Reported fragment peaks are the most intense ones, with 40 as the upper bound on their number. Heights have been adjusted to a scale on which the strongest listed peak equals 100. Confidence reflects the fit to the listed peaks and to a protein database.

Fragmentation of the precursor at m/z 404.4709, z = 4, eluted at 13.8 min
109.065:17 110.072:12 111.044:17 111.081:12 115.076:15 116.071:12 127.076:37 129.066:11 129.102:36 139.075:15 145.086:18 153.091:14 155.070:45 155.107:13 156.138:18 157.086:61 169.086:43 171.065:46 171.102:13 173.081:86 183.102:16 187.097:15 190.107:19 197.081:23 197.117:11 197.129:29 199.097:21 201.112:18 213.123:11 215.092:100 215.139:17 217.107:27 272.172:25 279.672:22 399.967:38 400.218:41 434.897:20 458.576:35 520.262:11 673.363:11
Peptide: QLAGTRESVDSAKPR
Confidence: fairly high
Competing matches: -
Modifications: none; Elemental formula: C66H115N23O24; Theoretical neutral mass: 1613.8485 Da; Precursor error: +3.7 ppm; Explained intensity: 19%; Protein: Vasopressin-neurophysin 2-copeptin (Avp, P35455); Protein positions: 152-166
Ion assignments:
mz,ion
272.172,y2
279.672,y5^2+
673.363,y6
434.897,y12^3+
458.576,y13^3+
520.262,b10-H2O^2+
399.967,parent-H2O^4+
400.218,parent-H2O^4+ 13C

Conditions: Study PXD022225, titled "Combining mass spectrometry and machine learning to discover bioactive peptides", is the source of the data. Organism of origin: Mus musculus. Experimental condition: material: brain; strain: C57BL/KS; genotype: Lepr db/+; health: lean control; time: age 15 weeks. Data were acquired on peptides that had not been treated with a protease. Acquired with HCD fragmentation.